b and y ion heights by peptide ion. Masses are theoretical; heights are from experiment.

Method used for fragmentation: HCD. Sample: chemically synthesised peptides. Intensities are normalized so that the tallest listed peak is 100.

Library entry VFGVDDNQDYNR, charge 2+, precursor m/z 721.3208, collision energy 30
175.1190	6	y1
247.1441	40	b2
289.1619	10	y2
304.1656	54	b3
403.2340	4	b4
452.2252	19	y3
518.2609	2	b5
520.2074	1	y8^2
567.2521	21	y4
569.7416	3	y9^2
598.2523	5	y10^2
671.7866	19	y11^2
695.3107	14	y5
809.3536	26	y6
924.3806	29	y7
1039.4076	100	y8
1138.4760	14	y9
1195.4974	96	y10
1342.5658	6	y11

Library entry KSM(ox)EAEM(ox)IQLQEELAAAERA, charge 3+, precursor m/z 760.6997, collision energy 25
375.1987	17	y3
420.1673	26	b7^2
446.2358	42	y4
476.7094	11	b8^2
517.2729	82	y5
540.7386	39	b9^2
544.2725	8	y10^2
563.2494	8	b5
588.3100	100	y6
597.2807	31	b10^2
600.8146	11	y11^2
661.3099	23	b11^2
692.2920	16	b6
701.3940	42	y7
725.8312	27	b12^2
790.3525	43	b13^2
830.4366	41	y8
839.3274	34	b7
846.8946	16	b14^2
882.4131	17	b15^2
952.4114	32	b8
959.4792	60	y9
1080.4700	34	b9
1087.5378	47	y10
1193.5541	21	b10
1200.6219	26	y11

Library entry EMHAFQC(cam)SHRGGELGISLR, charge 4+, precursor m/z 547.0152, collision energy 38
175.1190	50	y1
288.2030	13	y2
375.2350	100	y3
398.1493	24	b3
469.1864	9	b4
488.3191	24	y4
509.8787	2	b13^3
529.3093	8	y10^2
545.3406	70	y5
597.8387	17	y11^2
616.2548	10	b5
641.3547	21	y12^2
658.4246	11	y6
699.7932	3	b12^2
721.3701	24	y13^2
764.3145	13	b13^2
785.3994	8	y14^2
849.3672	2	b15^2
858.9335	10	y15^2
894.4521	11	y16^2
901.5101	8	y9

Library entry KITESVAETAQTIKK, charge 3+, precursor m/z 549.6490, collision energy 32
147.1128	77	y1
242.1863	16	b2
275.2078	49	y2
343.2340	12	b3
344.7213	16	y6^2
365.2107	16	b7^2
388.2918	9	y3
395.2451	30	y7^2
459.7664	16	y8^2
472.2766	14	b4
480.2558	14	b9^2
489.3395	37	y4
495.2849	23	y9^2
559.3086	47	b5
588.3351	14	y11^2
617.3981	47	y5
652.8564	12	y12^2
658.3770	81	b6
688.4352	70	y6
703.3803	100	y13^2
729.4141	47	b7
759.9223	30	y14^2
789.4828	100	y7
858.4567	42	b8
918.5255	63	y8
959.5044	12	b9
989.5626	56	y9

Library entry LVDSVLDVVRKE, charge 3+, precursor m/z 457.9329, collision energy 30
148.0604	16	y1
213.1598	42	b2
276.1554	7	y2
315.7003	9	y5^2
328.1867	8	b3
373.2138	9	y6^2
415.2187	13	b4
429.7558	37	y7^2
432.2565	17	y3
479.2900	18	y8^2
514.2871	3	b5
522.8060	27	y9^2
531.3250	32	y4
580.3195	100	y10^2
629.8537	36	y11^2
630.3933	44	y5
745.4203	100	y6
858.5043	90	y7
957.5728	10	y8
1044.6047	4	y9
1159.6317	3	y10